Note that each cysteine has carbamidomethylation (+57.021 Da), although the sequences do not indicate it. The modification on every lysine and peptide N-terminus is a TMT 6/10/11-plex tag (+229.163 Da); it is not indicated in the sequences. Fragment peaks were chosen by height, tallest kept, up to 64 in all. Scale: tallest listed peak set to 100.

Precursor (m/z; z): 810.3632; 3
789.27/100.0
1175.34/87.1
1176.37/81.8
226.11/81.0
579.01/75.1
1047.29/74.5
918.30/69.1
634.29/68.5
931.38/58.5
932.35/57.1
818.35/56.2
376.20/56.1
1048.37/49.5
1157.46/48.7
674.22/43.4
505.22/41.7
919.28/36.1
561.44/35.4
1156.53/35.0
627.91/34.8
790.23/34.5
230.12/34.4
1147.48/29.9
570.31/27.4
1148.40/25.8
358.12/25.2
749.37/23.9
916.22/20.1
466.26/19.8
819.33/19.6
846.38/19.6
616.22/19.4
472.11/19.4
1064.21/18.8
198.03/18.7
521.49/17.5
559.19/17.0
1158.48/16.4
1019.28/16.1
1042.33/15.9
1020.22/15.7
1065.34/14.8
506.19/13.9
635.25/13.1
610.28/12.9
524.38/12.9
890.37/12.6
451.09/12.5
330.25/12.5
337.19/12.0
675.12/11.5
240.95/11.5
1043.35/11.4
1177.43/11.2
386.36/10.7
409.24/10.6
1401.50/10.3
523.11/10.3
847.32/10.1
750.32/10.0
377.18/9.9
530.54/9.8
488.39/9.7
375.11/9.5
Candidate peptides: {"QNSDDEEQPQLS(+79.97)DEEK": "firm, 99%"}
PTMs: phosphorylation on S12 | Molecular formula: C90[13C]8H156N23[15N]2O44P | Precursor mass error: -0.3 ppm | Matched intensity: 64% | Protein: RNA polymerase-associated protein LEO1 (LEO1, Q8WVC0) | Species: Homo sapiens | Observed mass: 2428.068 Da | Order taken from the database: Q10-L11
Interpreted peaks: 358.12 b1, 375.11 y4^2, 376.20 y1, 377.18 y1 isotope, 466.26 y6-H3PO4^2, 472.11 b2, 505.22 y2, 506.19 y2 isotope, 559.19 b3, 616.22 y3-H2O, 627.91 y8^2, 634.29 y3, 635.25 y3 isotope, 674.22 b4, 675.12 b4 isotope, 749.37 y4, 750.32 y4 isotope, 789.27 b5, 790.23 b5 isotope, 818.35 y5-H3PO4, 819.33 y5-H3PO4 isotope, 916.22 y5, 918.30 b6, 919.28 b6 isotope, 931.38 y6-H3PO4, 1047.29 b7, 1048.37 b7 isotope, 1156.53 y8-H3PO4, 1157.46 y7, 1158.48 y7 isotope, 1175.34 b8, 1176.37 b8 isotope

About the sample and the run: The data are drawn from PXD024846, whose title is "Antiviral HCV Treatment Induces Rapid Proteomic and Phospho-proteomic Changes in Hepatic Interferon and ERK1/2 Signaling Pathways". Sampled organism(s): Homo sapiens. Recorded for this sample: material: liver biopsy; clinical group: chronic hepatitis C virus infection; treatment: before and after direct-acting antiviral therapy mixed in TMT plex. Measurements were performed with Orbitrap Fusion as the instrument. MS2 resolution: low (0.5 m/z tolerance).